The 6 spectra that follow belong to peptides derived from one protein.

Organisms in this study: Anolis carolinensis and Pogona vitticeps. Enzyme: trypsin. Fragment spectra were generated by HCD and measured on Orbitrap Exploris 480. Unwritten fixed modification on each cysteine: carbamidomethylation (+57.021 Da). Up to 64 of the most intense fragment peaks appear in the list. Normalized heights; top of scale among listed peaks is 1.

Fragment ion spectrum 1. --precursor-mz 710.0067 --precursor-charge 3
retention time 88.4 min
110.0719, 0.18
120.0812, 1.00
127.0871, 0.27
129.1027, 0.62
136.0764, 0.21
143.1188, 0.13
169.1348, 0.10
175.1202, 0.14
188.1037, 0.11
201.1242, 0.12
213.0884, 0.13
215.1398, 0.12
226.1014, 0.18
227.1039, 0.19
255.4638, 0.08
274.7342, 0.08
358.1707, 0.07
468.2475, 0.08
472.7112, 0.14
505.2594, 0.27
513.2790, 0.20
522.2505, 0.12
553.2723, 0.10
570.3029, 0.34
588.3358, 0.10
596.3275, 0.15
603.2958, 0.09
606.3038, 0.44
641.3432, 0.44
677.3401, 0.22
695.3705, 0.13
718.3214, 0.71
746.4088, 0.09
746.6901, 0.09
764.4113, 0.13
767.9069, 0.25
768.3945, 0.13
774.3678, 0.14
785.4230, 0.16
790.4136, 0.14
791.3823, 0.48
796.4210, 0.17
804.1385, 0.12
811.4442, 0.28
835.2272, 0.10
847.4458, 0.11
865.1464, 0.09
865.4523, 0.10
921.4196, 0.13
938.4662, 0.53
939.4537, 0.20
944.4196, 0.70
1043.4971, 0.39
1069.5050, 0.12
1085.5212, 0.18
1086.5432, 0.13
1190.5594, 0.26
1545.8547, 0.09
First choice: SREMVDPEVFFNATGCLR
Posterior probability: 99%
Annotated peaks: 175.1202: y1, 505.2594: y4, 606.3038: y5, 677.3401: y6, 791.3823: y7, 938.4662: y8, 1085.5212: y9, 603.2958: b5, 718.3214: b6, 944.4196: b8, 472.7112: b8^2+, 1043.4971: b9, 522.2505: b9^2+, 1190.5594: b10, 774.3678: y7-NH3, 921.4196: y8-NH3, 213.0884: internal DP, 227.1039: internal PE, 120.0812: Imm-F

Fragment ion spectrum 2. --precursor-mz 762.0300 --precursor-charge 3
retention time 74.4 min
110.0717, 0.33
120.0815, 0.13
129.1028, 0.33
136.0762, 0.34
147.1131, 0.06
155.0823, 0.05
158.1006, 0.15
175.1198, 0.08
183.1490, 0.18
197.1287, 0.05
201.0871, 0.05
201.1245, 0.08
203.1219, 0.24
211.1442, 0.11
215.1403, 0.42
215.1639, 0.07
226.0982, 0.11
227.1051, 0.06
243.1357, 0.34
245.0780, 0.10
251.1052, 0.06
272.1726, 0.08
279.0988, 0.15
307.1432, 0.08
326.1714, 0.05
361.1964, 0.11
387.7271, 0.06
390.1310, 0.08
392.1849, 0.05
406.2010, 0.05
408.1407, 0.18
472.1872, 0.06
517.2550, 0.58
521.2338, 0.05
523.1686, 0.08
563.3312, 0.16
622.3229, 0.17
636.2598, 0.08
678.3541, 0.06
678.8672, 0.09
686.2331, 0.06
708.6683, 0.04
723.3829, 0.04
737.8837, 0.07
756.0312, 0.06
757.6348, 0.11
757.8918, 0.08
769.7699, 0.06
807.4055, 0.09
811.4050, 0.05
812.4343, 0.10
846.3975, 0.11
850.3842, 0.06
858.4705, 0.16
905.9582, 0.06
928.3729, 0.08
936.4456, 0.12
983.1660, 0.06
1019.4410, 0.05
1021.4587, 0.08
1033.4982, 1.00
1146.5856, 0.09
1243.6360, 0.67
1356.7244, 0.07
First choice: LEYDEYDLPLPEEDYKPR
Posterior probability: 99%
Annotated peaks: 175.1198: y1, 272.1726: y2, 563.3312: y4, 678.3541: y5, 807.4055: y6, 936.4456: y7, 1033.4982: y8, 517.2550: y8^2+, 1146.5856: y9, 1243.6360: y10, 622.3229: y10^2+, 1356.7244: y11, 678.8672: y11^2+, 243.1357: b2, 406.2010: b3, 521.2338: b4, 928.3729: b7, 215.1403: a2, 756.0312: precursor-H2O^3+, 183.1490: internal LP-CO, 211.1442: internal LP, 227.1051: internal PE, 245.0780: internal DE, 251.1052: internal YD-CO, 279.0988: internal YD, 326.1714: internal DLP, 390.1310: internal EYD-H2O, 392.1849: internal YDL, 408.1407: internal EYD, 523.1686: internal DEYD, 136.0762: Imm-Y

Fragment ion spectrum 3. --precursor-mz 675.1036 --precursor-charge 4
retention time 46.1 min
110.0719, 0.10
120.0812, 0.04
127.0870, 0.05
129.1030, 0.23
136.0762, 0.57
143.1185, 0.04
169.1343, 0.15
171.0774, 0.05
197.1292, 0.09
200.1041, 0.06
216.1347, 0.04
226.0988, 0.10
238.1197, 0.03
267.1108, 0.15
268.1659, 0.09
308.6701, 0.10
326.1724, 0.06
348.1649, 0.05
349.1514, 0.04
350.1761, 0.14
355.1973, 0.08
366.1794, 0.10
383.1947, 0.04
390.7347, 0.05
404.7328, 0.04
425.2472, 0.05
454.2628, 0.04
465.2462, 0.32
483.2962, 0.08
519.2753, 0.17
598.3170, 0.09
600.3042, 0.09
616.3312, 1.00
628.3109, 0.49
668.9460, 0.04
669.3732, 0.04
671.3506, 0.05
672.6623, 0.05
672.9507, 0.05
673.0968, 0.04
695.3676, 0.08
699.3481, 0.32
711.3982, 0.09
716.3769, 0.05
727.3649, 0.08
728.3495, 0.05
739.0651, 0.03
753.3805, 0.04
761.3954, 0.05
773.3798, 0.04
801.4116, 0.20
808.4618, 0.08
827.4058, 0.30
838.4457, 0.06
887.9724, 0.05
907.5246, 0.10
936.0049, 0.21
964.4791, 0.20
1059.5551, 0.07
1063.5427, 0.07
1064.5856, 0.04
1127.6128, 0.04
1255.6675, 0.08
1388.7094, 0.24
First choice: HEVVYAQPVASKPDIVYGQPPSTSK
Posterior probability: 99%
Annotated peaks: 519.2753: y5, 616.3312: y6, 308.6701: y6^2+, 801.4116: y8, 964.4791: y9, 1063.5427: y10, 1388.7094: y13, 936.0049: y18^2+, 267.1108: b2, 366.1794: b3, 465.2462: b4, 628.3109: b5, 699.3481: b6, 350.1761: b6^2+, 827.4058: b7, 761.3954: b14^2+, 129.1030: y1-H2O, 216.1347: y2-H2O, 598.3170: y6-H2O, 727.3649: y7-NH3, 348.1649: b3-H2O, 695.3676: b13-NH3^2+, 671.3506: a6, 169.1343: internal PV-CO, 197.1292: internal PV, 200.1041: internal AQ, 268.1659: internal PVA, 326.1724: internal PDI, 349.1514: internal YGQ, 355.1973: internal PVAS, 383.1947: internal PPST, 483.2962: internal PVASK, 110.0719: Imm-H, 136.0762: Imm-Y

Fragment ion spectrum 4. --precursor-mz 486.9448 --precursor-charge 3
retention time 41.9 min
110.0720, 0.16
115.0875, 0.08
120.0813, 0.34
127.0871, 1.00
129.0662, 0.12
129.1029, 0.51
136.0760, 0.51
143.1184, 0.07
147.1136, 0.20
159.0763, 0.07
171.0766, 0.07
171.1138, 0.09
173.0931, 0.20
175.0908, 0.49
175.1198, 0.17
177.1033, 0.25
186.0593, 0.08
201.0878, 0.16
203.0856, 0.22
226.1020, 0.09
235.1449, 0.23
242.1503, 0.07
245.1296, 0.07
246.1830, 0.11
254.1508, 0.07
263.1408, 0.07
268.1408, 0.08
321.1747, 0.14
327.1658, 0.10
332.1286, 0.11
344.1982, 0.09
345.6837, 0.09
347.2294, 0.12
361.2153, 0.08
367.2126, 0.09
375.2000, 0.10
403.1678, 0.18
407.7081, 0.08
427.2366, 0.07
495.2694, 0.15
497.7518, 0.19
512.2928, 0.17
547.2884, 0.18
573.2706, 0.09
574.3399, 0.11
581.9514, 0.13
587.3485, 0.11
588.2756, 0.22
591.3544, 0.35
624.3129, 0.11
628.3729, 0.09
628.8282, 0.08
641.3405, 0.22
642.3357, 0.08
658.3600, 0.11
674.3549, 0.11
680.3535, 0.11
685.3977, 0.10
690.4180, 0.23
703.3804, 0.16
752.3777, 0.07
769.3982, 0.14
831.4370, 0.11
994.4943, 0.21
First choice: QRVQEQVMLTVK
Posterior probability: 99%
Annotated peaks: 147.1136: y1, 246.1830: y2, 347.2294: y3, 591.3544: y5, 690.4180: y6, 512.2928: b4, 641.3405: b5, 321.1747: b5^2+, 769.3982: b6, 129.1029: y1-H2O, 268.1408: b2-NH3, 367.2126: b3-NH3, 495.2694: b4-NH3, 624.3129: b5-NH3, 752.3777: b6-NH3

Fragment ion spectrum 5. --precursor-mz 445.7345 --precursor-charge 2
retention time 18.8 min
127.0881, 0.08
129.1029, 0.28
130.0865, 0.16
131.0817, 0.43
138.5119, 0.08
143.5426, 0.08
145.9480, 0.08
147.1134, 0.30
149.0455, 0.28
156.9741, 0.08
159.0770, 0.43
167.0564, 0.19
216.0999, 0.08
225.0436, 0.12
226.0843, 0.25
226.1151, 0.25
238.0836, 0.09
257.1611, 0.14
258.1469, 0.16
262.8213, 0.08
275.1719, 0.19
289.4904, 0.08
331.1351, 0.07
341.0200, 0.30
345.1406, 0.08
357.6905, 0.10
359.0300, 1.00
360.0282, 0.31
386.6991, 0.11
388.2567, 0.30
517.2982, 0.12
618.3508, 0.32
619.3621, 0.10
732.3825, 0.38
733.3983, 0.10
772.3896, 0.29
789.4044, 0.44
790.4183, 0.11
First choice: TGNTEIQK
Posterior probability: 99%
Annotated peaks: 147.1134: y1, 275.1719: y2, 388.2567: y3, 517.2982: y4, 618.3508: y5, 732.3825: y6, 789.4044: y7, 159.0770: b2, 129.1029: y1-H2O, 130.0865: y1-NH3, 257.1611: y2-H2O, 258.1469: y2-NH3, 357.6905: y6-H2O^2+, 772.3896: y7-NH3, 386.6991: y7-NH3^2+, 131.0817: a2, 216.0999: internal NT, 345.1406: internal NTE

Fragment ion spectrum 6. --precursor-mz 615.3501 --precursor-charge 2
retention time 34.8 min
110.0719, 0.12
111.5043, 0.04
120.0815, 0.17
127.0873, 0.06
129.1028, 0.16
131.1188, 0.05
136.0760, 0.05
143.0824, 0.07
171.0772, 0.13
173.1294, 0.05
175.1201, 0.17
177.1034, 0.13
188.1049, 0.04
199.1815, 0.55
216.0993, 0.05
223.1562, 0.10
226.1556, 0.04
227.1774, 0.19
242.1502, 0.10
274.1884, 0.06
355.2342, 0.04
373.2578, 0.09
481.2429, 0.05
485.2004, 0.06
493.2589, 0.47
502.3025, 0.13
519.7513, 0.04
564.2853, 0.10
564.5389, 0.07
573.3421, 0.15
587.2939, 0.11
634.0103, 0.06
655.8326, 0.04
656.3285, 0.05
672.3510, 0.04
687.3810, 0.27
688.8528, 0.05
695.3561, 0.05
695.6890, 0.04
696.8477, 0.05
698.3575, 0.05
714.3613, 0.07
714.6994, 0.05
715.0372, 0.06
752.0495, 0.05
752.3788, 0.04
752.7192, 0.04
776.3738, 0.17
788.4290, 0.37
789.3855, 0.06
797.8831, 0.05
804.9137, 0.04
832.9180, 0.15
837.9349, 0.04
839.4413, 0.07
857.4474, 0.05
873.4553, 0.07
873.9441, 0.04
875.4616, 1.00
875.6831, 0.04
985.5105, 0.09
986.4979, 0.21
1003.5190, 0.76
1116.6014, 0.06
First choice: LLQSTNAEVVR
Posterior probability: 99%
Annotated peaks: 175.1201: y1, 274.1884: y2, 373.2578: y3, 502.3025: y4, 573.3421: y5, 687.3810: y6, 788.4290: y7, 875.4616: y8, 1003.5190: y9, 1116.6014: y10, 227.1774: b2, 355.2342: b3, 857.4474: b8, 985.5105: y9-H2O, 986.4979: y9-NH3, 493.2589: y9-H2O^2+, 839.4413: b8-H2O, 199.1815: a2, 188.1049: internal QS-CO, 216.0993: internal QS, 242.1502: internal LQ

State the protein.
Plakophilin-1 (PKP1, A0A6J0SNS3, Pogona vitticeps).

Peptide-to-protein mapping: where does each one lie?
QRVQEQVMLTVK (41-52), HEVVYAQPVASKPDIVYGQPPSTSK (224-248), TGNTEIQK (355-362), SREMVDPEVFFNATGCLR (408-425), LEYDEYDLPLPEEDYKPR (514-531), LLQSTNAEVVR (596-606).

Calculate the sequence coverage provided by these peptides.
92 of 739 residues covered (12%).